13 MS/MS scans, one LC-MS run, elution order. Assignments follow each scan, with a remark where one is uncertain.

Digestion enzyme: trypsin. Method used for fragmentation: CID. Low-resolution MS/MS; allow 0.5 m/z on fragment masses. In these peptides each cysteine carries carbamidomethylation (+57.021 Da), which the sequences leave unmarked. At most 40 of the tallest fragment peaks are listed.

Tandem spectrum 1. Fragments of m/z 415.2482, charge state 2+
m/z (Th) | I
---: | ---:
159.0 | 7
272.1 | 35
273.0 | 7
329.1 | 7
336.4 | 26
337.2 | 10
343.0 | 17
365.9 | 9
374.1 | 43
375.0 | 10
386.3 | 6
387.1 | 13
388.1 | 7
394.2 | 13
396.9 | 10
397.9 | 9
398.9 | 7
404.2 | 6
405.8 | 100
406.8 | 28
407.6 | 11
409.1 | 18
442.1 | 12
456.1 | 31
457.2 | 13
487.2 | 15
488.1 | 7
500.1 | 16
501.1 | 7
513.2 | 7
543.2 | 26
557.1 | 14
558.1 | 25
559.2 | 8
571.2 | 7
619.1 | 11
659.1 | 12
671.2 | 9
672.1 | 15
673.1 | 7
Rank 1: SAIALGAAR, probable, 95%
Molecular formula: C35H64N12O11
Fragment ions: 159.0 b2; 272.1 b3; 336.4 y7^2; 343.0 b4; 374.1 y4; 375.0 y4 isotope; 405.8 parent-18^2; 456.1 b5; 457.2 b5 isotope; 487.2 y5; 488.1 y5 isotope; 513.2 b6; 558.1 y6; 559.2 y6 isotope; 671.2 y7

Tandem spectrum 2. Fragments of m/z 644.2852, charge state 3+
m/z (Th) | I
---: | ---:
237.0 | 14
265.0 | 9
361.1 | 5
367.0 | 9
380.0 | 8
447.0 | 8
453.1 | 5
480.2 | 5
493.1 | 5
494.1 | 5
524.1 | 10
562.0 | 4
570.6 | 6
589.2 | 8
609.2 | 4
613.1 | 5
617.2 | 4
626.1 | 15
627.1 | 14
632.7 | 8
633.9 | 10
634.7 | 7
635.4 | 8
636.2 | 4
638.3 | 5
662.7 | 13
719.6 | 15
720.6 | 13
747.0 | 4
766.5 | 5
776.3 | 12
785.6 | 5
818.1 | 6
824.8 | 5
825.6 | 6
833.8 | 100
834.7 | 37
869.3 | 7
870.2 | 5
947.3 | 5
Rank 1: TYDLNFKEENN(+0.98)DGSQR, uncertain, 50% / TYDLNFKEEN(+0.98)NDGSQR, uncertain, 40%
The doubt is over which residue is modified.
Fragment ions, taking the likeliest candidate: 237.0 a2; 265.0 b2; 380.0 b3; 447.0 y4; 493.1 b4; 570.6 b9^2; 589.2 y10^2 or b5-18; 638.3 parent-18^3; 662.7 y11^2; 719.6 y12^2; 776.3 y13^2; 833.8 y14^2

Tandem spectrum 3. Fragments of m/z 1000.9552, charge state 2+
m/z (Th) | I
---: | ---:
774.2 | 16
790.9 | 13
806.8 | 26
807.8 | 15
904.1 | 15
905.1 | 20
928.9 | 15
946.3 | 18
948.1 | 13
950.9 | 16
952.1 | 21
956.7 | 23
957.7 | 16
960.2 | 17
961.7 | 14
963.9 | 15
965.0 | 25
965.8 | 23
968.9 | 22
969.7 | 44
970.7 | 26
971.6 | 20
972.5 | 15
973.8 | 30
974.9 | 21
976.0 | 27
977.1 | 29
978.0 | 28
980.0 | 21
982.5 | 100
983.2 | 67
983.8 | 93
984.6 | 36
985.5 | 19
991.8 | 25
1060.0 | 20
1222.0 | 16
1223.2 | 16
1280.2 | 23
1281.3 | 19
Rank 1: AFSNMAVGYNN(+0.98)VDVDAANK, outside chance, 15% / AFSNMAVGYNNVDVDAAN(+0.98)K, outside chance, 15%
The doubt is over which residue is modified.
Fragment ions, taking the likeliest candidate: 946.3 y9

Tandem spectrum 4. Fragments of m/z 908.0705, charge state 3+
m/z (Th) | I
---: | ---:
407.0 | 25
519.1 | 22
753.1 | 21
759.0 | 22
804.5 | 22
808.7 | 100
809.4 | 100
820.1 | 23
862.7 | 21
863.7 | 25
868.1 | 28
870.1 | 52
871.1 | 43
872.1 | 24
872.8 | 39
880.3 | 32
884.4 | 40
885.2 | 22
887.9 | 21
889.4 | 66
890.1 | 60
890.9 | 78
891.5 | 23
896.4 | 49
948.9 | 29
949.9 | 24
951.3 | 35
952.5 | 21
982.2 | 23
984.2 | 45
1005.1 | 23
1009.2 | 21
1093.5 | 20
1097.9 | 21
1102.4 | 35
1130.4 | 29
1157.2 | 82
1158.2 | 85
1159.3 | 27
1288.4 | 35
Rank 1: VENHIVGAPCGVMDQMASACGEPYK with an M+2 precursor, uncertain, 55%
Fragment ions: 407.0 y3; 519.1 y4-17; 804.5 b15^2; 870.1 b16^2; 896.4 b17-18^2; 948.9 b18^2; 951.3 y17^2; 982.2 y9

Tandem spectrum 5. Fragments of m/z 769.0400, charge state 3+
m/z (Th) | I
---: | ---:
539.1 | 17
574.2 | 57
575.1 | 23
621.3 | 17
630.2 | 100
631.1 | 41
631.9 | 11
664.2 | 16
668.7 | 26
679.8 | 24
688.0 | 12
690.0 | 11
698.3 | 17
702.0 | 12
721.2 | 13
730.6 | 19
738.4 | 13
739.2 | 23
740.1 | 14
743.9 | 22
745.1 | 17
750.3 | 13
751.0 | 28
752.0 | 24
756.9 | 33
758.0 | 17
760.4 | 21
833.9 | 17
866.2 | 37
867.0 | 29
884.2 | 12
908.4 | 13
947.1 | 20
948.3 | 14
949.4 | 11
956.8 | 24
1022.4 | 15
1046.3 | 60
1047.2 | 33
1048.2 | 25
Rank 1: LFGQPSSMVVPSDSEGLPSDQK, uncertain, 50%
Fragment ions: 574.2 y5; 575.1 y5 isotope; 630.2 b6 or y12^2; 679.8 y13^2; 866.2 b17^2; 947.1 b9; 1046.3 b10; 1047.2 b10 isotope

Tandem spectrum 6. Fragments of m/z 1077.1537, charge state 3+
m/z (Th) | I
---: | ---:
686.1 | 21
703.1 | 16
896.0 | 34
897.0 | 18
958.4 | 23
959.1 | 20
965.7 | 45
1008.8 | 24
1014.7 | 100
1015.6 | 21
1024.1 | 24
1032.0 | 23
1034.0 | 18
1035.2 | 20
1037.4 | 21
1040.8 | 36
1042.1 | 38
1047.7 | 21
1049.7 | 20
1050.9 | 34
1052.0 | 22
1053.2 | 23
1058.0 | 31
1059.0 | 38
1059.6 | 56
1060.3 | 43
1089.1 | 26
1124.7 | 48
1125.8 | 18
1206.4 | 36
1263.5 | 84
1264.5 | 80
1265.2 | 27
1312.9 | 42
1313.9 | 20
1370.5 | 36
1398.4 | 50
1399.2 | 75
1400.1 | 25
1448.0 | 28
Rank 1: SVFVGNVDYACTPEEVQQHFQSCGTVNR with an M+1 precursor, probable, 85% / SVFVGN(+0.98)VDYACTPEEVQQHFQSCGTVNR, outside chance, 5%
The extra dalton could be deamidation or an isotope peak.
Molecular formula: C137H206N40O47S2
Fragment ions, taking the likeliest candidate: 958.4 y16^2; 1008.8 y17^2 or y26-18^3; 1089.1 y18^2; 1124.7 y19^2; 1206.4 y20^2; 1263.5 y21^2; 1312.9 y22^2; 1370.5 y23^2 or b24^2; 1398.4 y24^2; 1448.0 y25^2

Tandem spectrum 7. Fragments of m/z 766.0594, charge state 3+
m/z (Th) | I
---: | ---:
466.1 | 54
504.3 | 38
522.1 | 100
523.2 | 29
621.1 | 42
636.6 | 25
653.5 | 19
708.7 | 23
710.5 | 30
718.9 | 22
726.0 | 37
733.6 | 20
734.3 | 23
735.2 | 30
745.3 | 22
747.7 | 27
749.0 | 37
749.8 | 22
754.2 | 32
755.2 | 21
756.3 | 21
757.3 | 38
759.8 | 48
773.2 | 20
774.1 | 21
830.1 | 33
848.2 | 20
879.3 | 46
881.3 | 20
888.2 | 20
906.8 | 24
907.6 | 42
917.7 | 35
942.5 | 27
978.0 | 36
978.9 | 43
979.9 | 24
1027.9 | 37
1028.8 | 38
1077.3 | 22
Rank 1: Q(+0.98)LVASGKPENFGGEFLVPSYR, uncertain, 50% / QLVASGKPEN(+0.98)FGGEFLVPSYR, outside chance, 25%
The doubt is over which residue is modified.
Fragment ions, taking the likeliest candidate: 522.1 y4; 523.2 y4 isotope; 621.1 y5; 636.6 y11^2; 708.7 b14^2; 734.3 y6; 881.3 y7; 888.2 b17^2; 942.5 y17^2; 978.0 y18^2; 1027.9 y19^2

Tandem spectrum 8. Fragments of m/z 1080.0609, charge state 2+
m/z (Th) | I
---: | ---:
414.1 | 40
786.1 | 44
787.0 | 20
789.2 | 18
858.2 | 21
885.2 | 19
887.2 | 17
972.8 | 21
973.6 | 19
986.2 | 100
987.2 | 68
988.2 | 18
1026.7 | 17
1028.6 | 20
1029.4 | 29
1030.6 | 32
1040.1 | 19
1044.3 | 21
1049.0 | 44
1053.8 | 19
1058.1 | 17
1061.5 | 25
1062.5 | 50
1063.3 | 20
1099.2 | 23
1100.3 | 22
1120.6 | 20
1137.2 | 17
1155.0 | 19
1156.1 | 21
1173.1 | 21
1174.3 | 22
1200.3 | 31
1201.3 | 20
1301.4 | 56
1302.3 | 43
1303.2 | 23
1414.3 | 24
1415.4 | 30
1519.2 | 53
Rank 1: VDTNSN(+0.98)LLTTITVDDAAPGLK, uncertain, 55% / VDTN(+0.98)SNLLTTITVDDAAPGLK, uncertain, 40%
The doubt is over which residue is modified.
Fragment ions, taking the likeliest candidate: 414.1 y4; 786.1 y8; 787.0 y8 isotope; 858.2 b8; 885.2 y9; 972.8 y19^2; 986.2 y10; 987.2 y10 isotope; 1030.6 y20^2; 1099.2 y11; 1200.3 y12; 1201.3 y12 isotope; 1301.4 y13; 1302.3 y13 isotope

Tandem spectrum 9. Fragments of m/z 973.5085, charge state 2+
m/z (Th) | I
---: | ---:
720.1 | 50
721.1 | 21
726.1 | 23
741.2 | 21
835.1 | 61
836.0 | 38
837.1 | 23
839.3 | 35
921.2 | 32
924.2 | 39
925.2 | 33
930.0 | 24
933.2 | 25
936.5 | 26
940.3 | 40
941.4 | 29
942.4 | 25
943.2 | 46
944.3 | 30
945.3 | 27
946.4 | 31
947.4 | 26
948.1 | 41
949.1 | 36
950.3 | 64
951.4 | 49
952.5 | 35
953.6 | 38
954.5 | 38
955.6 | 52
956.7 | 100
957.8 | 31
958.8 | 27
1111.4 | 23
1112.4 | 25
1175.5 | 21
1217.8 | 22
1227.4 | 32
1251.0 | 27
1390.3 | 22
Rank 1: VPGFGVITNIIN(+0.98)GGIECGK, uncertain, 45%
Fragment ions: 720.1 y7; 721.1 y7 isotope; 835.1 y8; 836.0 y8 isotope; 924.2 y18^2; 948.1 y9; 1111.4 b11; 1175.5 y11

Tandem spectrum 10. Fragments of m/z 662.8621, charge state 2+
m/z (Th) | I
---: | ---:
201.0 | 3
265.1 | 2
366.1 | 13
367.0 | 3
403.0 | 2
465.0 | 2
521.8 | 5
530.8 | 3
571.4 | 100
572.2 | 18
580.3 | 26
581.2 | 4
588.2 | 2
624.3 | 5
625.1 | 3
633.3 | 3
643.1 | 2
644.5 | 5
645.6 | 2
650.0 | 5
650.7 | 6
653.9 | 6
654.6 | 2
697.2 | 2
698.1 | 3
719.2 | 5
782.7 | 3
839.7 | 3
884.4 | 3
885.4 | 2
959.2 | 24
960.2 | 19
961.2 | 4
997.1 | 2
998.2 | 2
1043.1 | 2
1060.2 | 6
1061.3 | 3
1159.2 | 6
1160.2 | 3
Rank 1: TLLFGEQAVTVF, favoured, 80%
Fragment ions: 265.1 y2; 366.1 y3; 367.0 y3 isotope; 465.0 y4; 643.1 b6-18; 959.2 b9; 960.2 b9 isotope; 1060.2 b10; 1061.3 b10 isotope

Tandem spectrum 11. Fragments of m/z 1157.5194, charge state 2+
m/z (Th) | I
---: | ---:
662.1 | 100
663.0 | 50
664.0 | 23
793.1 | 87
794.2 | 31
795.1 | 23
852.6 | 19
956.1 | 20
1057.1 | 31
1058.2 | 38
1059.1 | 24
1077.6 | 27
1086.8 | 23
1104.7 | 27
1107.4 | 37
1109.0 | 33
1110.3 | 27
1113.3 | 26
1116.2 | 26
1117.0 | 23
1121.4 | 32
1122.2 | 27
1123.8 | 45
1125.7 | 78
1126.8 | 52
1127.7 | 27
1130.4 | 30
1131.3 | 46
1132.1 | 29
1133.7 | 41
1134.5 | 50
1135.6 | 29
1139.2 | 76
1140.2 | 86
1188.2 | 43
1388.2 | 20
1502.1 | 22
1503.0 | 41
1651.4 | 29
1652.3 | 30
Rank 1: TNADYVFNTVMTYMPQDFR with an M+1 precursor, probable, 85%
Molecular formula: C103H149N25O32S2
Fragment ions: 662.1 y5; 663.0 y5 isotope; 793.1 y6; 794.2 y6 isotope; 956.1 y7; 1057.1 y8; 1188.2 y9; 1388.2 y11; 1651.4 b14; 1652.3 b14 isotope

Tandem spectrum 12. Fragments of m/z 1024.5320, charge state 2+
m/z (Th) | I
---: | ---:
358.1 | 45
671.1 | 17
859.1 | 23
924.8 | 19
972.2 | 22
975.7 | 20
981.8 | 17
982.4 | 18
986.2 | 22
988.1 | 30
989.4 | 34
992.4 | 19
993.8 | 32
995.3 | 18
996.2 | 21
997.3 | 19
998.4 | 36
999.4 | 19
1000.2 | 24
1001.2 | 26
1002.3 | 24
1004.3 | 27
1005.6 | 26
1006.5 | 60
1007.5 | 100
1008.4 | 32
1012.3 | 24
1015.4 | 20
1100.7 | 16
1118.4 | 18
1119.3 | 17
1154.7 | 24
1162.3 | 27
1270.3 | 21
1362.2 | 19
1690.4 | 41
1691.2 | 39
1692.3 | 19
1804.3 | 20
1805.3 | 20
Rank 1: SDLLGSLFNELSTEAINPK, outside chance, 25%
Fragment ions: 358.1 y3; 671.1 y6; 859.1 y8; 972.2 y9; 1015.4 parent-18^2; 1690.4 b16; 1691.2 b16 isotope

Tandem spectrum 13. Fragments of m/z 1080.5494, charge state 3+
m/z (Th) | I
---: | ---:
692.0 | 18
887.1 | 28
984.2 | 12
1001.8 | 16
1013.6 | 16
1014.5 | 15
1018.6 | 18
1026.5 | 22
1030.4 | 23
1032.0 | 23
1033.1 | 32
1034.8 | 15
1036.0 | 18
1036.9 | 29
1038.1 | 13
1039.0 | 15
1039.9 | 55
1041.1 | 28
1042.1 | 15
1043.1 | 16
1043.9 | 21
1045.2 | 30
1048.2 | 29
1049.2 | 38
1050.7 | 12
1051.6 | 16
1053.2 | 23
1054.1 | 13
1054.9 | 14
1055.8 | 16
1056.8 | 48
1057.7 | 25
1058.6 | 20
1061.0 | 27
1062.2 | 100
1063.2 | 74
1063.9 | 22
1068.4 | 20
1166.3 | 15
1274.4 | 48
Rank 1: VKPIETDSIVFTGLTNELLEMSEPLTSSTS with an M+1 precursor, uncertain, 60%
Fragment ions: 1036.0 b19^2; 1166.3 b21^2; 1274.4 b23^2